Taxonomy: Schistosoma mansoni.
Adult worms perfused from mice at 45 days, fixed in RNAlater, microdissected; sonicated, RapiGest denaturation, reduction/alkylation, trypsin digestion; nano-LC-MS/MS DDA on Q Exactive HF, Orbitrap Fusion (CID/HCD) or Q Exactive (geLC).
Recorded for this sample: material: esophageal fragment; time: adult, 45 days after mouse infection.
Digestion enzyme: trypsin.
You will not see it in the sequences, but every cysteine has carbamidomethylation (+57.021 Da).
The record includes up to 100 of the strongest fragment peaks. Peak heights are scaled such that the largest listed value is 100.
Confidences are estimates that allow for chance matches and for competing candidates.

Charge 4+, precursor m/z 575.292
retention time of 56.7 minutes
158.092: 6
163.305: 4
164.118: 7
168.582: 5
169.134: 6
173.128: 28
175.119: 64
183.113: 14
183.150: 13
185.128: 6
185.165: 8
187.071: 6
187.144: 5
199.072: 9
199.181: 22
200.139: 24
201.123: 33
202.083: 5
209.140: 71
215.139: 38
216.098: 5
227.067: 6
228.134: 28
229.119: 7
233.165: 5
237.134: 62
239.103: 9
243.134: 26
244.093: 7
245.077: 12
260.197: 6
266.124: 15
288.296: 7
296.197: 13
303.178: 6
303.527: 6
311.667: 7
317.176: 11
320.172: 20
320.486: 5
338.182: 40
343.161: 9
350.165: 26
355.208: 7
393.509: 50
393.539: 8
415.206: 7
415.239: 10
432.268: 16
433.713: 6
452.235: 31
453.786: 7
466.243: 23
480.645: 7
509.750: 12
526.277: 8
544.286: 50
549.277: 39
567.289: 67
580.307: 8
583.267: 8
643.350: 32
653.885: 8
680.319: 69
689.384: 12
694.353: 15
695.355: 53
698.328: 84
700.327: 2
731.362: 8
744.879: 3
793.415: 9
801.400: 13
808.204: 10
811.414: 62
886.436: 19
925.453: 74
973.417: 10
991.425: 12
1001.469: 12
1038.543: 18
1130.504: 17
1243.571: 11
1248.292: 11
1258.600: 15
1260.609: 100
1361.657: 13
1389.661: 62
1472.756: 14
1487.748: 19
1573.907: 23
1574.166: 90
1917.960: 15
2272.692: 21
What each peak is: [(158.092, "y1-NH3"), (173.128, "a2"), (175.119, "y1"), (183.113, "b2-H2O"), (200.139, "int LN-CO"), (201.123, "b2"), (215.139, "int LE-CO"), (216.098, "int NE-CO"), (227.067, "int ED-H2O"), (228.134, "int LN"), (229.119, "int EV"), (243.134, "int LE"), (244.093, "int NE"), (245.077, "int ED"), (266.124, "int HQ"), (320.172, "b3-H2O"), (338.182, "b3"), (343.161, "int NEV"), (415.239, "y3-NH3"), (432.268, "y3"), (452.235, "y7++"), (466.243, "b4"), (509.750, "y8++"), (544.286, "y4-NH3"), (549.277, "b5-H2O"), (567.289, "b5"), (643.350, "y5-NH3"), (680.319, "b6-H2O"), (698.328, "b6"), (811.414, "b7"), (886.436, "y7-NH3"), (925.453, "b8"), (1001.469, "y8-NH3"), (1038.543, "b9"), (1130.504, "y9-NH3"), (1260.609, "y10"), (1487.748, "y12")]
Suggested sequence: SLHQTMLNLLEDNEVETRR, very high, 99%
Mods: none; Molecular formula: C95H160N30O34S; Species: Schistosoma mansoni; Stretches of unproven order: S1-L2, L10-E11, N13-E16, T17-R18